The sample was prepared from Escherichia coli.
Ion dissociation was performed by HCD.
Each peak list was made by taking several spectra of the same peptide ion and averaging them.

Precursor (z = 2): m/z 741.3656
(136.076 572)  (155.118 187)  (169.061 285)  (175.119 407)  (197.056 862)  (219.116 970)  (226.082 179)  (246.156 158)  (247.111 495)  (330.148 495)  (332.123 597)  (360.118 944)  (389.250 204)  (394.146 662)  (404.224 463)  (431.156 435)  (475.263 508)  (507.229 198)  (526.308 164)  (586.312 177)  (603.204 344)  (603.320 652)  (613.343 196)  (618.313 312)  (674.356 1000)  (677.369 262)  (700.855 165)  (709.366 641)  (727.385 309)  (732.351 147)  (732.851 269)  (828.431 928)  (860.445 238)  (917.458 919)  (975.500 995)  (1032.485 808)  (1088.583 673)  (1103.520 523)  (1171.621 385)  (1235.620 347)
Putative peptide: M(+15.99)VM(+15.99)LFTNSHTIR
Estimated probability: 99%
Runners-up: none
Molecular formula: C63H104N18O19S2; Calculated mass: 1480.7167 Da; Bond coverage: 9 of 11; Residues whose order the peaks leave open: M1-V2, T10-I11
Peak assignments:
975.500,y8
219.116,a2
828.431,y7
1088.583,y9
394.146,b3
709.366,p-CH4SO^2+
247.111,b2
330.148,b3-CH4SO
175.119,y1
1171.621,y10-CH4SO
1235.620,y10
618.313,y10^2+
727.385,y6
732.851,p-NH3^2+
389.250,y3
507.229,b4
613.343,y5
586.312,y10-CH4SO^2+
526.308,y4